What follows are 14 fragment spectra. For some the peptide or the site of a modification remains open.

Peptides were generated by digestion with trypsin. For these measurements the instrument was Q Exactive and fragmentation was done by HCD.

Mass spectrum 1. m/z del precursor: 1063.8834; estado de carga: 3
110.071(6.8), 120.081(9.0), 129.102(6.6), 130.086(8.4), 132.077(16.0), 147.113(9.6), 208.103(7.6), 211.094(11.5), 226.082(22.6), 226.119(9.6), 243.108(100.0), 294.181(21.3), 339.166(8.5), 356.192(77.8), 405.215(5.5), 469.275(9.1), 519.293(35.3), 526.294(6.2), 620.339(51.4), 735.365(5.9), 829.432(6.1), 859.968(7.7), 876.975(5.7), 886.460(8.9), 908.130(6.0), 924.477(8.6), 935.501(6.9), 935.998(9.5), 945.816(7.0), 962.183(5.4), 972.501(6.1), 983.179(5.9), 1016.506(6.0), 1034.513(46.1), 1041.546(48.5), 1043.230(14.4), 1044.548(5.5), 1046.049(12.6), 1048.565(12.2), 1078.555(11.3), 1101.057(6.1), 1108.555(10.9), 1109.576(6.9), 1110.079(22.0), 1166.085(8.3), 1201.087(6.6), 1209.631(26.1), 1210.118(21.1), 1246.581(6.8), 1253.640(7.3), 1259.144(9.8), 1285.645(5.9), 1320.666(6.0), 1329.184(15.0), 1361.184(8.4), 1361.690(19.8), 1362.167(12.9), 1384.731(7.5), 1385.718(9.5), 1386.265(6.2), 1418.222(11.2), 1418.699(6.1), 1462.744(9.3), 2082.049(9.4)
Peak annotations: 110.071 [imm H], 120.081 [imm F], 129.102 [y(1)-H2O], 130.086 [y(1)-NH3], 147.113 [y(1)], 226.082 [b(2)-NH3], 226.119 [PQ internal], 243.108 [b(2)], 294.181 [y(2)], 339.166 [b(3)-NH3], 356.192 [b(3)], 405.215 [y(3)-NH3], 469.275 [b(4)], 519.293 [y(4)], 526.294 [b(5)], 620.339 [y(5)], 735.365 [y(6)], 829.432 [y(15)++], 876.975 [y(16)-H2O++], 935.501 [y(17)++], 935.998 [y(17)++ M+1], 983.179 [y(27)+++], 1016.506 [y(9)-H2O], 1034.513 [y(9)], 1041.546 [y(19)++], 1078.555 [b(20)++], 1101.057 [y(20)-H2O++], 1108.555 [b(10)], 1110.079 [y(20)++], 1201.087 [y(22)-NH3++], 1209.631 [y(22)++], 1246.581 [y(11)], 1259.144 [y(23)++], 1285.645 [b(24)++], 1329.184 [y(25)-CH4SO++], 1361.184 [y(25)++], 1361.690 [y(25)++ M+1], 2082.049 [y(19)]
ID: NQLLGM(ox)VAQHPDVLVGVRPN(deam)GLEDTPQFK - near certain, 98%
Backbone bonds with an ion: 17 of 28

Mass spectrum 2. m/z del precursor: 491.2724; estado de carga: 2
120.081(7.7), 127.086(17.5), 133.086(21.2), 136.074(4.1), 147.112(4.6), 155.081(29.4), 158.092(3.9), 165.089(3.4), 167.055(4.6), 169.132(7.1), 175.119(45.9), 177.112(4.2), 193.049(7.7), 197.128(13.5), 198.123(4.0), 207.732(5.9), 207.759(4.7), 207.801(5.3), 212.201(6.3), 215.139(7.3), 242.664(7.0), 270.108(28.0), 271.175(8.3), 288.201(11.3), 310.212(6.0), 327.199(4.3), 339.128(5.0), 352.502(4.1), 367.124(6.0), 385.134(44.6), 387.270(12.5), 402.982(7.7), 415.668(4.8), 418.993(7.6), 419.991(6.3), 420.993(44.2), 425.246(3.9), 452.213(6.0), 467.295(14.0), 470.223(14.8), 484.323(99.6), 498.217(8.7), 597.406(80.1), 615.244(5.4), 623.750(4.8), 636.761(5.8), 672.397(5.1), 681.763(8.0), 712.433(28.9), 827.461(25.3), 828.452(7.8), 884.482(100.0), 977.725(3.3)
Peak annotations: 127.086 [a(2)], 155.081 [b(2)], 158.092 [y(1)-NH3], 169.132 [PV-CO internal], 175.119 [y(1)], 197.128 [PV internal], 242.664 [y(4)++], 270.108 [b(3)], 271.175 [y(2)-NH3], 288.201 [y(2)], 310.212 [LPV internal], 367.124 [b(4)-H2O], 385.134 [b(4)], 387.270 [y(3)], 467.295 [y(4)-NH3], 470.223 [a(5)], 484.323 [y(4)], 498.217 [b(5)], 597.406 [y(5)], 712.433 [y(6)], 827.461 [y(7)], 884.482 [y(8)]
ID: PGDDLPVIR - near certain, 99%
Backbone bonds with an ion: 8 of 8
Specificity: one end was not made by the enzyme

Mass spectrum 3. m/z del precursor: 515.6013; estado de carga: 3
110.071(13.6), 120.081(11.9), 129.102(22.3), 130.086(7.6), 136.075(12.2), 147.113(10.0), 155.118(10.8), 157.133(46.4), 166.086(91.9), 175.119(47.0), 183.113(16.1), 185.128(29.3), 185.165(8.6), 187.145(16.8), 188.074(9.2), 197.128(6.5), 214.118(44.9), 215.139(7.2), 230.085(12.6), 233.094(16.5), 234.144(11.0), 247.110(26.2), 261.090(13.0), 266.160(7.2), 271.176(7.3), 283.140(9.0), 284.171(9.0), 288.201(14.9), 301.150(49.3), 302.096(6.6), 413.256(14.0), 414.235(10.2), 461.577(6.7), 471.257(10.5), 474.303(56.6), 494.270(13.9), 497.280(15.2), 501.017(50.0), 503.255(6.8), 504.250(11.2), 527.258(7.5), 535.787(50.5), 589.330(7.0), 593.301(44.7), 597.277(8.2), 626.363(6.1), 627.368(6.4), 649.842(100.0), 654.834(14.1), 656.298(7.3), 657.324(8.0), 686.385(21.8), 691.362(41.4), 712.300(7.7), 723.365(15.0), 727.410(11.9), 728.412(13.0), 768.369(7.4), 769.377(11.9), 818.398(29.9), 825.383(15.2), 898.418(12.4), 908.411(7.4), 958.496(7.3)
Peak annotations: 175.119 [y(1)], 183.113 [b(2)-CH4SO], 247.110 [b(2)], 271.176 [y(2)-NH3], 288.201 [y(2)], 474.303 [y(4)], 494.270 [prec-CH4SO+++], 535.787 [y(9)++], 589.330 [y(5)], 593.301 [y(10)++], 649.842 [y(11)++], 686.385 [y(6)], 691.362 [y(12)-CH4SO++], 723.365 [y(12)++]
ID: VM(ox)IDNNRPN(deam)SVLR - near certain, 98%
Backbone bonds with an ion: 9 of 12

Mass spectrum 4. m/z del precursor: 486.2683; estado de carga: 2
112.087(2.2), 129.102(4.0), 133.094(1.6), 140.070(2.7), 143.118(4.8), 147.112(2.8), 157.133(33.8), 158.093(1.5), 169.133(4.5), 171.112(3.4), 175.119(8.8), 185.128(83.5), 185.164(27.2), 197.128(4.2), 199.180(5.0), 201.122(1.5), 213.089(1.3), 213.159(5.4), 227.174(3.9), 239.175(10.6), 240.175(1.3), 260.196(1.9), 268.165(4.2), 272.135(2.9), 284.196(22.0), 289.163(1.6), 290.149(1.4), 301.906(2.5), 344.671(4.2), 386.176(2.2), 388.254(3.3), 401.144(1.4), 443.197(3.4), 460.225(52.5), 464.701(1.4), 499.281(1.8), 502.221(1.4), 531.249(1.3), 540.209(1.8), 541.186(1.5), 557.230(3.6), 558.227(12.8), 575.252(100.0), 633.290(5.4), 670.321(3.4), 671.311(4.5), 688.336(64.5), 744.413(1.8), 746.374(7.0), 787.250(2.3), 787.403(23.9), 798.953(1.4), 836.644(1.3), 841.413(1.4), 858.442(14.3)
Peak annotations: 112.087 [imm R-NH3], 143.118 [AV-CO internal], 157.133 [a(2)], 158.093 [y(1)-NH3], 171.112 [AV internal], 175.119 [y(1)], 185.128 [b(2)], 185.164 [VI-CO internal], 213.159 [VI internal], 272.135 [y(2)-NH3], 284.196 [b(3)], 289.163 [y(2)], 344.671 [y(6)++], 386.176 [y(3)-NH3], 401.144 [N(deam)GNN internal], 443.197 [y(4)-NH3], 460.225 [y(4)], 558.227 [y(5)-NH3], 575.252 [y(5)], 671.311 [y(6)-NH3], 688.336 [y(6)], 787.403 [y(7)], 841.413 [y(8)-NH3], 858.442 [y(8)]
ID: LAVIN(deam)GNNR - near certain, 99%
Backbone bonds with an ion: 7 of 8

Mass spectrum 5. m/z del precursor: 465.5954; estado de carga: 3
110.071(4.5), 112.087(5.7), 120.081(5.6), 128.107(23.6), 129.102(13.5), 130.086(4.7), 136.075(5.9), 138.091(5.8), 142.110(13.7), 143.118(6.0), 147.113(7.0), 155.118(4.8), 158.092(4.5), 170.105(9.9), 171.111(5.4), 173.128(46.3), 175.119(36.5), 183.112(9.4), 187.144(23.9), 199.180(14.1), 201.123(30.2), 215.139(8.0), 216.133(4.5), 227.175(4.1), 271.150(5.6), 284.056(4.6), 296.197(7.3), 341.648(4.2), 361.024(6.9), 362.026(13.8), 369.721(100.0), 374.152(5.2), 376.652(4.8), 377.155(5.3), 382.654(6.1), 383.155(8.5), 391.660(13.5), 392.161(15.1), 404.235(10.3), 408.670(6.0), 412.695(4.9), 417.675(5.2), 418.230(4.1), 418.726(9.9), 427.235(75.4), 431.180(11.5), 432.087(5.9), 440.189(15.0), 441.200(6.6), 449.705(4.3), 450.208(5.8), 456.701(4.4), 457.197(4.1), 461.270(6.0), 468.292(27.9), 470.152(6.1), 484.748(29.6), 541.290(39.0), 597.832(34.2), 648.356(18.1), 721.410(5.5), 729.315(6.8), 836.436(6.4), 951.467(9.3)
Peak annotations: 112.087 [imm R-NH3], 158.092 [y(1)-NH3], 173.128 [a(2)], 175.119 [y(1)], 183.112 [b(2)-H2O], 187.144 [TI-CO internal], 199.180 [II-CO internal], 201.123 [b(2)], 215.139 [TI internal], 227.175 [II internal], 271.150 [GGR internal], 296.197 [b(3)-H2O], 369.721 [y(7)++], 418.726 [y(8)-NH3++], 427.235 [y(8)++], 468.292 [y(4)], 484.748 [y(9)++], 541.290 [y(10)++], 597.832 [y(11)++], 648.356 [y(12)++], 721.410 [y(7)-NH3], 836.436 [y(8)-NH3], 951.467 [y(9)-NH3]
ID: VTIIDN(deam)GGRPPVR - near certain, 99%
Backbone bonds with an ion: 8 of 12

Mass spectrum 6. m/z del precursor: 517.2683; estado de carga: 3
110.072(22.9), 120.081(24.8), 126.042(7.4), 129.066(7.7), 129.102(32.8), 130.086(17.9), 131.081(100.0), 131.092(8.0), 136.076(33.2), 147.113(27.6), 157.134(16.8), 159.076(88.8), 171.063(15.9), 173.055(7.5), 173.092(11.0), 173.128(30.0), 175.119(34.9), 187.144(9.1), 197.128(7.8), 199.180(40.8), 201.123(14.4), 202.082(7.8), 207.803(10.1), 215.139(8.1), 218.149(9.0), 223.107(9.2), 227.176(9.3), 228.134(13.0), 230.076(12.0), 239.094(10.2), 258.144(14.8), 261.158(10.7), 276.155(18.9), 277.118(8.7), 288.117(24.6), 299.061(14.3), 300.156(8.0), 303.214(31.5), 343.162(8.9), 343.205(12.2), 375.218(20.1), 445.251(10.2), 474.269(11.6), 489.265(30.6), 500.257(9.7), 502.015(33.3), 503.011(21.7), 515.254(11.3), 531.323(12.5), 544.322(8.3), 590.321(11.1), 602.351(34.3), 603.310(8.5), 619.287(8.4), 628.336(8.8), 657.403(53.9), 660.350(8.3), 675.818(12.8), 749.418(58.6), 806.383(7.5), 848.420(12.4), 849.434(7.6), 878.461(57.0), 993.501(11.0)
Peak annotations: 175.119 [y(1)], 199.180 [a(2)], 227.176 [b(2)], 303.214 [y(2)], 531.323 [y(4)], 993.501 [y(8)]
ID: LLNDTDM(diox)AIIDKR - likely, 70%

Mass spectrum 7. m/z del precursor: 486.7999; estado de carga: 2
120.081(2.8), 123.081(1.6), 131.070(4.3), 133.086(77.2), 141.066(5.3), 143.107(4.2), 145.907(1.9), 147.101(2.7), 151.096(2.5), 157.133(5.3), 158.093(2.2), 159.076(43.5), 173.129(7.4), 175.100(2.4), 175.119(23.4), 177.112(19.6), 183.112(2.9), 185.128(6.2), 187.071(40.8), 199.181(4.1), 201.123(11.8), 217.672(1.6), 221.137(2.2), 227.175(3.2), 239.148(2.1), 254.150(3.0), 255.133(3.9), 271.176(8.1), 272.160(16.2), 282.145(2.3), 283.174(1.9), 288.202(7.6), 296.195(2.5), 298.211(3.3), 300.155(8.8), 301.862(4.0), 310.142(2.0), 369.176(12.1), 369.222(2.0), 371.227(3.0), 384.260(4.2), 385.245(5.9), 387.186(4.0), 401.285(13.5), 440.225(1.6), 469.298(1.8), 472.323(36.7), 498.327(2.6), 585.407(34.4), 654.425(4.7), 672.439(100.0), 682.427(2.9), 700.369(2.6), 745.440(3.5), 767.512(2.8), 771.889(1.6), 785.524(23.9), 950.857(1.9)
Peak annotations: 157.133 [AL-CO internal], 158.093 [y(1)-NH3], 159.076 [a(2)], 173.129 [LS-CO internal], 175.119 [y(1)], 183.112 [LS-H2O internal], 185.128 [AL internal], 187.071 [b(2)], 199.181 [LI-CO internal], 201.123 [LS internal], 227.175 [LI internal], 271.176 [y(2)-NH3], 272.160 [a(3)], 282.145 [b(3)-H2O], 288.202 [y(2)], 298.211 [LAL internal], 300.155 [b(3)], 369.176 [b(4)-H2O], 384.260 [y(3)-NH3], 385.245 [ALSL internal], 387.186 [b(4)], 401.285 [y(3)], 472.323 [y(4)], 585.407 [y(5)], 654.425 [y(6)-H2O], 672.439 [y(6)], 767.512 [y(7)-H2O], 785.524 [y(7)]
ID: DALSLALIR with an M+1 precursor - toss-up, 50% / DALSLALLR with an M+1 precursor - toss-up, 50%

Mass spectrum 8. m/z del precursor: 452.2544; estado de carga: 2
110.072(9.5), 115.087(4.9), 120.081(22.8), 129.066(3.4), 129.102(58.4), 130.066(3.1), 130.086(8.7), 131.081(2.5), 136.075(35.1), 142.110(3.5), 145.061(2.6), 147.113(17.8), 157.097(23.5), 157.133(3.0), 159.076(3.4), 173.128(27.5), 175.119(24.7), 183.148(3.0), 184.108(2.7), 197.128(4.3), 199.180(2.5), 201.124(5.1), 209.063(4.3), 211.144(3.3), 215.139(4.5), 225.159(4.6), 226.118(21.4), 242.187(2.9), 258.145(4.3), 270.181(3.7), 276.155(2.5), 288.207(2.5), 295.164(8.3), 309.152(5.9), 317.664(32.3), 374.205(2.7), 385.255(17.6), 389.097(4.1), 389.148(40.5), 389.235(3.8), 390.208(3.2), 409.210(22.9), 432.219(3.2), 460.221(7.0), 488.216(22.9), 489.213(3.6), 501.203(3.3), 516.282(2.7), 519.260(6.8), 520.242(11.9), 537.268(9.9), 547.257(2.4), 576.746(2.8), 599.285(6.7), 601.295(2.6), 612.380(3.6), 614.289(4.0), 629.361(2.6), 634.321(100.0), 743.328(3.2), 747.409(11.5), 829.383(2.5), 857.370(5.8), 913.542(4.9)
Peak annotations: 129.102 [a(2)], 130.086 [y(1)-NH3], 147.113 [y(1)], 157.097 [b(2)], 183.148 [IP-CO internal], 211.144 [IP internal], 226.118 [PQ internal], 242.187 [a(3)], 270.181 [b(3)], 309.152 [y(5)-NH3++], 317.664 [y(5)++], 374.205 [y(6)++], 389.148 [PQM(diox) internal], 409.210 [y(3)], 488.216 [PQM(diox)V internal], 519.260 [y(4)-H2O], 520.242 [y(4)-NH3], 537.268 [y(4)], 634.321 [y(5)], 747.409 [y(6)]
ID: GVIPQM(diox)VK - very likely, 85%
Backbone bonds with an ion: 5 of 7

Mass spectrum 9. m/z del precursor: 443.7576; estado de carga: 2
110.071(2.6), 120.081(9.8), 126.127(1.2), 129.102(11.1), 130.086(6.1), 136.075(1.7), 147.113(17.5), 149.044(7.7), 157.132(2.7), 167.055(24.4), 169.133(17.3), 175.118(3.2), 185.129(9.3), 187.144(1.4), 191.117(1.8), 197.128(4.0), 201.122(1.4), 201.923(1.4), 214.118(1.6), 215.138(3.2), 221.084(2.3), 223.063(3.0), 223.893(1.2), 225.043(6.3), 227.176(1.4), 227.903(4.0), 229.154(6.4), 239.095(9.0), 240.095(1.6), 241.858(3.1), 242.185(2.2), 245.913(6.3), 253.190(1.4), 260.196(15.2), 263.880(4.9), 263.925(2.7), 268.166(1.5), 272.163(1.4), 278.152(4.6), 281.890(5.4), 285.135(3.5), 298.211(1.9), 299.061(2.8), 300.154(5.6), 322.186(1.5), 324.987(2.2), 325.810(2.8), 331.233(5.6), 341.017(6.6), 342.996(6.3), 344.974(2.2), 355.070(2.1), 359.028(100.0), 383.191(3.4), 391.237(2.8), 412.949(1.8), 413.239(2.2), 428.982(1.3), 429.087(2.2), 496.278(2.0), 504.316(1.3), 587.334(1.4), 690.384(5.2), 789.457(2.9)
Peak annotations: 129.102 [y(1)-H2O], 130.086 [y(1)-NH3], 147.113 [y(1)], 169.133 [a(2)], 197.128 [b(2)], 268.166 [b(3)], 278.152 [y(2)], 383.191 [b(4)], 391.237 [y(3)], 496.278 [b(5)], 504.316 [y(4)], 690.384 [y(6)], 789.457 [y(7)]
ID: PVADILMK - near certain, 99%
Backbone bonds with an ion: 7 of 7

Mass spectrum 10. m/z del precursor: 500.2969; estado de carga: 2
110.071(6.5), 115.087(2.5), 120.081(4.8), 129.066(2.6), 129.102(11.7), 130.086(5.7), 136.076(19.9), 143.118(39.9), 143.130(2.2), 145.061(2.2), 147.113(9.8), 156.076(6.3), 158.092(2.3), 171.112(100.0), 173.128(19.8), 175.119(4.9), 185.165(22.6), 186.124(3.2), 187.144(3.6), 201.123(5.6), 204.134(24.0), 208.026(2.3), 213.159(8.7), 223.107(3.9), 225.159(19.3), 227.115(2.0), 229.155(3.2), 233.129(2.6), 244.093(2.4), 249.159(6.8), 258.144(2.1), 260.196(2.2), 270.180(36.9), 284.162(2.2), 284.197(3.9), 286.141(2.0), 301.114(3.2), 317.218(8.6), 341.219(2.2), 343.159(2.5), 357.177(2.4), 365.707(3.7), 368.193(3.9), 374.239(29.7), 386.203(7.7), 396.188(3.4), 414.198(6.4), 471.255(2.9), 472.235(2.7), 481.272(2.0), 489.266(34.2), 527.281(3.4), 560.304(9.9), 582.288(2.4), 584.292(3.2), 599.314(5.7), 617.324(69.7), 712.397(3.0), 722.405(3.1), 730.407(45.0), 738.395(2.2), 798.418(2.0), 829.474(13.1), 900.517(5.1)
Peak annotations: 129.066 [GA internal], 129.102 [y(1)-H2O], 130.086 [y(1)-NH3], 143.118 [a(2)], 147.113 [y(1)], 171.112 [b(2)], 185.165 [VL-CO internal], 186.124 [y(2)-H2O], 204.134 [y(2)], 213.159 [VL internal], 244.093 [GAN(deam) internal], 270.180 [b(3)], 284.197 [AVL internal], 286.141 [N(deam)GI internal], 301.114 [GAN(deam)G internal], 317.218 [y(3)], 341.219 [AVLG internal], 343.159 [N(deam)GIG internal], 357.177 [LGAN(deam) internal], 365.707 [y(8)++], 374.239 [y(4)], 472.235 [y(5)-NH3], 489.266 [y(5)], 560.304 [y(6)], 617.324 [y(7)], 730.407 [y(8)], 829.474 [y(9)], 900.517 [y(10)]
ID: VAVLGAN(deam)GIGK - near certain, 99%
Backbone bonds with an ion: 10 of 10

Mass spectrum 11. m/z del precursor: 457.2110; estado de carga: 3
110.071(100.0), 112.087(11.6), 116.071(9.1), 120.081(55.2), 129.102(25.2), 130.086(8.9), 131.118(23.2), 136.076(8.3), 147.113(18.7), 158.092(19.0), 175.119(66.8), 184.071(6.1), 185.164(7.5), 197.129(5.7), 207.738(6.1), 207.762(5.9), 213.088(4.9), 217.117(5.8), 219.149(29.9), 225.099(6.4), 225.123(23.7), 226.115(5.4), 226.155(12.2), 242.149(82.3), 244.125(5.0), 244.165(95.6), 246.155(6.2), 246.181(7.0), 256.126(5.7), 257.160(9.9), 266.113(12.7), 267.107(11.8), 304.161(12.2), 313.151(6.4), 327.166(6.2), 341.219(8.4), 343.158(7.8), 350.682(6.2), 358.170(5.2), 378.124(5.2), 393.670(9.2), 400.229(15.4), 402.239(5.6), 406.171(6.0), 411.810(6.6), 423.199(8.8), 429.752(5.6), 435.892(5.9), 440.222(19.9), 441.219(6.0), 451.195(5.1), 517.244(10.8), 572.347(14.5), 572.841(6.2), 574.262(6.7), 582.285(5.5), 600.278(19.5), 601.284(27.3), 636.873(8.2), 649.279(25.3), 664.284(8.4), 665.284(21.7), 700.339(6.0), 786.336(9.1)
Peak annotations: 110.071 [imm H], 112.087 [imm R-NH3], 158.092 [y(1)-NH3], 175.119 [y(1)], 267.107 [b(2)], 304.161 [y(2)], 393.670 [y(6)++], 451.195 [b(4)-H2O], 582.285 [b(5)], 649.279 [y(5)], 786.336 [y(6)]
ID: HETTLHSEEER with an M+2 precursor - very likely, 90%
Backbone bonds with an ion: 5 of 10

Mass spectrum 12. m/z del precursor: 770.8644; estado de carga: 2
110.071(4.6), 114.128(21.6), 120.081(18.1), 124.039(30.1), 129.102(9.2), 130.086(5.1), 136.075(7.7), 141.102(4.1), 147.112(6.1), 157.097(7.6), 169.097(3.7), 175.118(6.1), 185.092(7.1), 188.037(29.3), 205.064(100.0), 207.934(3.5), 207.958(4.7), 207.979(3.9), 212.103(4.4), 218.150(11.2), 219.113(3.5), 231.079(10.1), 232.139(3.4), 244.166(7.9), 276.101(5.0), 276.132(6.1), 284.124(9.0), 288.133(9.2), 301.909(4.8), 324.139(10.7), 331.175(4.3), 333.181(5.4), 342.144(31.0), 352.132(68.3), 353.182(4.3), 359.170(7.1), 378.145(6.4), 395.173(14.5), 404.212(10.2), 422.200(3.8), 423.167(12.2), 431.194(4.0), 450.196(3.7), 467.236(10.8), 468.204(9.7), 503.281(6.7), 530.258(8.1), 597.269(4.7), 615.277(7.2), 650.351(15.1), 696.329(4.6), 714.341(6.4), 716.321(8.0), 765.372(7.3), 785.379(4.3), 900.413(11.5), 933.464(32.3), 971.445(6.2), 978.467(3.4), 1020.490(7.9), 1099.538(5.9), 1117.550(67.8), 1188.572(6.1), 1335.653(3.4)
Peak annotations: 120.081 [imm F], 129.102 [y(1)-H2O], 130.086 [y(1)-NH3], 141.102 [AP-CO internal], 147.112 [y(1)], 157.097 [PS-CO internal], 169.097 [AP internal], 185.092 [PS internal], 205.064 [b(2)], 218.150 [y(2)], 219.113 [FA internal], 284.124 [PAD internal], 288.133 [b(3)-CH4SO], 324.139 [a(3)], 352.132 [b(3)], 353.182 [APSP internal], 359.170 [b(4)-CH4SO], 395.173 [a(4)], 404.212 [y(4)], 423.167 [b(4)], 431.194 [PADF internal], 467.236 [y(9)++], 468.204 [PSPAD internal], 503.281 [y(5)], 530.258 [PADFV internal], 615.277 [PSPADF internal], 650.351 [y(6)], 765.372 [y(7)], 933.464 [y(9)], 1020.490 [y(10)], 1099.538 [y(11)-H2O], 1117.550 [y(11)], 1335.653 [y(13)]
ID: GM(ox)FAPSPADFVADAK with an M+1 precursor - near certain, 99%
Backbone bonds with an ion: 11 of 14

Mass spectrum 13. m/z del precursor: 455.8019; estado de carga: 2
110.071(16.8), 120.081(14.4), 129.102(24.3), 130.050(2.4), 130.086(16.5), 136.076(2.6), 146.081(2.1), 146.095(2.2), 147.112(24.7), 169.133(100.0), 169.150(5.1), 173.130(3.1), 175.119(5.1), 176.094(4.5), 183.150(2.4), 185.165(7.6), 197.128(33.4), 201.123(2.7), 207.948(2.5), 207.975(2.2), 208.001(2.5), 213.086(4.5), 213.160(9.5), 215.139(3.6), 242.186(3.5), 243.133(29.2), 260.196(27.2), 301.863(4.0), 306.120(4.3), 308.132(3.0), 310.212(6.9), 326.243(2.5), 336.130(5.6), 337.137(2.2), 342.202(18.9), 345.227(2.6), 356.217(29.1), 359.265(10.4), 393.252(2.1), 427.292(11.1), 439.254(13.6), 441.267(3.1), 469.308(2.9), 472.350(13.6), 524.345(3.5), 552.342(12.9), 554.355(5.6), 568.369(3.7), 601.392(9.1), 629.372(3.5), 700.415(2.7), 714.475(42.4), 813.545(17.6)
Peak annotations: 129.102 [y(1)-H2O], 130.086 [y(1)-NH3], 147.112 [y(1)], 169.133 [a(2)], 185.165 [VL-CO internal], 197.128 [b(2)], 213.160 [VL internal], 215.139 [LE-CO internal], 242.186 [y(2)-H2O], 243.133 [LE internal], 260.196 [y(2)], 310.212 [b(3)], 326.243 [LVL internal], 342.202 [VLE internal], 356.217 [LEL internal], 359.265 [y(3)], 439.254 [b(4)], 472.350 [y(4)], 524.345 [a(5)], 552.342 [b(5)], 601.392 [y(5)], 714.475 [y(6)], 813.545 [y(7)]
ID: PVLELVLK - near certain, 99%
Backbone bonds with an ion: 7 of 7

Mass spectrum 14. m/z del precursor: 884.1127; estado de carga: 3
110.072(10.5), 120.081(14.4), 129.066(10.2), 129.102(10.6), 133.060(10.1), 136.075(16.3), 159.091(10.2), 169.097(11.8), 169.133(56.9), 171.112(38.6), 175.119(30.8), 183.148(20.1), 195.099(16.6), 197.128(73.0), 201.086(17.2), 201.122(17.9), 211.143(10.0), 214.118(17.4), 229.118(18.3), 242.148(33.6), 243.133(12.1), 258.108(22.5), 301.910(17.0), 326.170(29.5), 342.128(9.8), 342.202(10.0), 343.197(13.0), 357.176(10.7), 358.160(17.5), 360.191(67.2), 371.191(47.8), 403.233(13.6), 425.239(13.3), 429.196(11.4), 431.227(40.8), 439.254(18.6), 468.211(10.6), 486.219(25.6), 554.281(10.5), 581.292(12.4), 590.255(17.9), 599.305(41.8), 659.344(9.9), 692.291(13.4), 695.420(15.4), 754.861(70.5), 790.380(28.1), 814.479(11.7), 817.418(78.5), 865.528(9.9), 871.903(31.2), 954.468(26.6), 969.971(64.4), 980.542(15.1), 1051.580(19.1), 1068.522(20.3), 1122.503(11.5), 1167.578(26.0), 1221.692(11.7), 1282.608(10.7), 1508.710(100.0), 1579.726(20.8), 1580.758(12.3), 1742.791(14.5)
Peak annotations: 110.072 [imm H], 129.066 [GA internal], 136.075 [imm Y], 159.091 [imm W], 169.097 [AP internal], 169.133 [PV-CO internal], 171.112 [b(2)], 175.119 [y(1)], 183.148 [LP-CO internal], 197.128 [PV internal], 201.086 [AE internal], 201.122 [LD-CO internal], 211.143 [LP internal], 214.118 [VN internal], 229.118 [LD internal], 242.148 [b(3)], 243.133 [EL internal], 258.108 [GAE internal], 326.170 [DLP internal], 342.128 [PED internal], 342.202 [LDL internal], 343.197 [a(4)], 358.160 [ELD internal], 360.191 [PVY internal], 371.191 [b(4)], 425.239 [DLPV internal], 429.196 [AELD internal], 431.227 [LW(diox)V internal], 439.254 [LDLP internal], 581.292 [b(6)-H2O], 590.255 [y(4)-NH3], 599.305 [b(6)], 754.861 [y(12)++], 790.380 [y(13)++], 817.418 [y(6)], 871.903 [y(14)++], 954.468 [y(7)], 969.971 [y(16)++], 1068.522 [y(8)], 1167.578 [y(9)], 1282.608 [y(10)], 1508.710 [y(12)], 1579.726 [y(13)], 1742.791 [y(14)]
ID: LGAELDLPVYAPEDVNHPLW(diox)VDR - very likely, 85%
Backbone bonds with an ion: 14 of 22